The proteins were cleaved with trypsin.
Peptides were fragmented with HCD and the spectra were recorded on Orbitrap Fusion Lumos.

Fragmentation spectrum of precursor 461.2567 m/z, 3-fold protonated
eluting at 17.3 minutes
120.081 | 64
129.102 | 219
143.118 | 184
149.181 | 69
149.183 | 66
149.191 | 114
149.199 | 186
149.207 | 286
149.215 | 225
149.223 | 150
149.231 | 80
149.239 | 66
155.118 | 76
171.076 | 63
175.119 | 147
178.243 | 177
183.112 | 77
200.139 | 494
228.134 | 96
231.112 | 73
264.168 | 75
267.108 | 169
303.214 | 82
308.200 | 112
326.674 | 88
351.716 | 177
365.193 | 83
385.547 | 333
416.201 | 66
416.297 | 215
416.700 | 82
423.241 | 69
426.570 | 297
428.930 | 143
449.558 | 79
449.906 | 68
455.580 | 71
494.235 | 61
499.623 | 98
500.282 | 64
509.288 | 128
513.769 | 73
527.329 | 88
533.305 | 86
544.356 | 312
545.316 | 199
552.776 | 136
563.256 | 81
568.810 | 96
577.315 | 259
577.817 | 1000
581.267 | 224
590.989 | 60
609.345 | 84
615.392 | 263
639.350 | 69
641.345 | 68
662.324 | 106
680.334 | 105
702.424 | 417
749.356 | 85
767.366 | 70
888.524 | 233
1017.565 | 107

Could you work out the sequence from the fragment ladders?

Precursor m/z 461.2567, charge 3+, neutral mass 1380.748 Da.

Reading from the C-terminal end, the y series starts at water plus a proton (19.018):
y2 303.214: +284.196 = a mass that would fit K + R
y3 416.297: +113.083 = L/I
y4 544.356: +128.059 = Q
y5 615.392: +71.036 = A
y6 702.424: +87.032 = S
y8 888.524: +186.100 = a mass that would fit S + V
y9 1017.565: +129.041 = E
The whole peptide (MH+) lies 364.19 above the last y ion, matching a gap of unknown composition

b ladder from the N-terminus, baseline proton = 1.007:
b2 228.134: +227.127 = a mass that would fit A + R, or L/I + N, or Q + V
b3 365.193: +137.059 = H
b4 494.235: +129.042 = E
b5 581.267: +87.032 = S
b6 680.334: +99.067 = V
b7 767.366: +87.032 = S

What the steps support is {227.127}HESVSAQL{284.196}; they leave the rest open. Leu and Ile weigh the same, so both are written L.

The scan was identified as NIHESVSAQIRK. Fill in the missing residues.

227.127: NI, 227.127 by calculation
284.196: RK, 284.196 by calculation
Calculated mass 1380.747 Da; observed 1380.748 Da.

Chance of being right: 99%
Labelled peaks: 129.102 y1-H2O, 200.139 a2, 228.134 b2, 264.168 y4-NH3^2, 267.108 int. HE, 303.214 y2, 308.200 y5^2, 351.716 y6^2, 365.193 b3, 385.547 y10^3, 416.297 y3, 423.241 y11^3, 455.580 parent-NH3^3, 494.235 b4, 500.282 y9-H2O^2, 509.288 y9^2, 527.329 y4-NH3, 544.356 y4, 563.256 b5-H2O, 568.810 y10-H2O^2, 577.817 y10^2, 581.267 b5, 615.392 y5, 662.324 b6-H2O, 680.334 b6, 702.424 y6, 749.356 b7-H2O, 767.366 b7, 888.524 y8, 1017.565 y9